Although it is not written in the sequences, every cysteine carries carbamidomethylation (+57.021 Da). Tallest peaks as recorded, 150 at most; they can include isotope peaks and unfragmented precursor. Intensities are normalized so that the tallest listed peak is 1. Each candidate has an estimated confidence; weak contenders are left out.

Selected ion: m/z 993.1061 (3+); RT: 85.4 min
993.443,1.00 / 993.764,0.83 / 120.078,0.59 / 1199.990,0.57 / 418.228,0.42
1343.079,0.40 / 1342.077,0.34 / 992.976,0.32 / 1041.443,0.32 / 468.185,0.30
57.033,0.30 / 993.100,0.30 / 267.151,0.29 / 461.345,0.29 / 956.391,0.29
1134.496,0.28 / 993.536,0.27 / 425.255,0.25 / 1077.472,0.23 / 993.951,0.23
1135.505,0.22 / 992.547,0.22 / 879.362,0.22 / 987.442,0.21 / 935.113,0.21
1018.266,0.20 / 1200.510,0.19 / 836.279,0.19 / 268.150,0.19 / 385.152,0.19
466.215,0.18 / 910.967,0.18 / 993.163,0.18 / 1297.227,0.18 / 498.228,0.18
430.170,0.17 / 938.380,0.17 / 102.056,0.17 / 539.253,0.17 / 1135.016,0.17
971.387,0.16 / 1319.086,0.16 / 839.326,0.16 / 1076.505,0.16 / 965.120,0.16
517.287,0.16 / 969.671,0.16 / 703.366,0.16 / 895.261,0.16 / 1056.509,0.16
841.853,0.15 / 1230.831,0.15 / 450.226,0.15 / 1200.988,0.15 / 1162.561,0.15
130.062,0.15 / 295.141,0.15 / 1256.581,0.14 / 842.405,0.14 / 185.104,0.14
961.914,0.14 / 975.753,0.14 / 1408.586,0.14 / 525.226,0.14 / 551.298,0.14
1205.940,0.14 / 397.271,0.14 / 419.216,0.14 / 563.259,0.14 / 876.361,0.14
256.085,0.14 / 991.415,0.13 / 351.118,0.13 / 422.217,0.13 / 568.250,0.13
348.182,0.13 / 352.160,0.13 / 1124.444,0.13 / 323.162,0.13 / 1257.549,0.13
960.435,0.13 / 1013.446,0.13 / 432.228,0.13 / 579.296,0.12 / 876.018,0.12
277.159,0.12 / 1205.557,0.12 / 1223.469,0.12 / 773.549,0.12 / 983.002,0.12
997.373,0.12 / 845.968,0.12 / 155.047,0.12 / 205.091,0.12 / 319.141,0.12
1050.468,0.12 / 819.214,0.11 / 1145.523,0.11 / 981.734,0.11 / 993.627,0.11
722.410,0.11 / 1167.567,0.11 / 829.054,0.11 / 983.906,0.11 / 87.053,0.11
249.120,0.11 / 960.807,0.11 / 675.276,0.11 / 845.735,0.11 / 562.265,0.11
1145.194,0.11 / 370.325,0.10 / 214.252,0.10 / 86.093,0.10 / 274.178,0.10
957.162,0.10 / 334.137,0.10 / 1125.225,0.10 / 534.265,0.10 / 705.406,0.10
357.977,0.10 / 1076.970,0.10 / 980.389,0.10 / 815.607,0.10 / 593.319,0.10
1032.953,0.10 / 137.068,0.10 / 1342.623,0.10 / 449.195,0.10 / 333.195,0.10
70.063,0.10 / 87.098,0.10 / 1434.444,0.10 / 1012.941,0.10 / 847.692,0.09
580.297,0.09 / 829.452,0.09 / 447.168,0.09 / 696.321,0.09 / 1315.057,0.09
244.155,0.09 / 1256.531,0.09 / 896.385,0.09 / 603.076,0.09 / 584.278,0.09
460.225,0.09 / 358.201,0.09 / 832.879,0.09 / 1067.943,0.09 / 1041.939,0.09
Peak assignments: y3 +HIR 425.255, y8 842.405, y10 +SF 1076.505, y11 +E 1205.557, y13^2 +GE 696.321, y15^2 +IC 832.879, y17^2 +CS 956.391, y18^2 +L 1012.941, y19^2 +G 1041.443, y20^2 +A 1076.970, y21^2 +D 1134.496, y22^2 +M 1199.990, y23^2 +L 1256.531, y25^2 +GN 1342.077, b2 +FF 295.141, b3 +G 352.160, b4 +N 466.215, b5 +L 579.296, b8 +MDA 896.385, y19-NH3^2 1032.953, y20-H2O^2 1067.943, b5-NH3 562.265, b8-NH3 879.362, a2 267.151, parent-NH3^3 987.442, parent^3 993.100, int(FGN) 319.141, imm(L/I) 86.093, imm(F) 120.078, b5 M+1 580.297, y18^2 M+1 1013.446, y19^2 M+1 1041.939, y20^2 M+1 1077.472
First choice: FFGNLMDAGLCSICGEESFGTGSDHIR (probable, 90%)
Formula: C126H189N35O43S3
Precursor error: +4.2 ppm
Matched intensity: 25%
Cleavages seen: 15 of 26
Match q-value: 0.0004
Protein: phosphoglucomutase (alpha-D-glucose-1,6-bisphosphate-dependent) (L484_011993, W9RGV2)
Position in protein: 371-397
Precursor neutral mass: 2976.296 Da
Order taken from the database: C11-S12, I13-C14, G15-E16, S18-F19, G20-D24, H25-R27

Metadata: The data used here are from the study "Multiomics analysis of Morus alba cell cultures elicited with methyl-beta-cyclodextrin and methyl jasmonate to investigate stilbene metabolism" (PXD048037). The origin of the sample is Morus alba. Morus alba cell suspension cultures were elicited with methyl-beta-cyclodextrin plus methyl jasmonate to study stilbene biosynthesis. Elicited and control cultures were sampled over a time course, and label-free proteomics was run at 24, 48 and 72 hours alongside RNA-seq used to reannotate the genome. The enzyme used for digestion was trypsin. Peptides were fragmented with CID and the spectra were recorded on 6550 iFunnel Q-TOF LC/MS.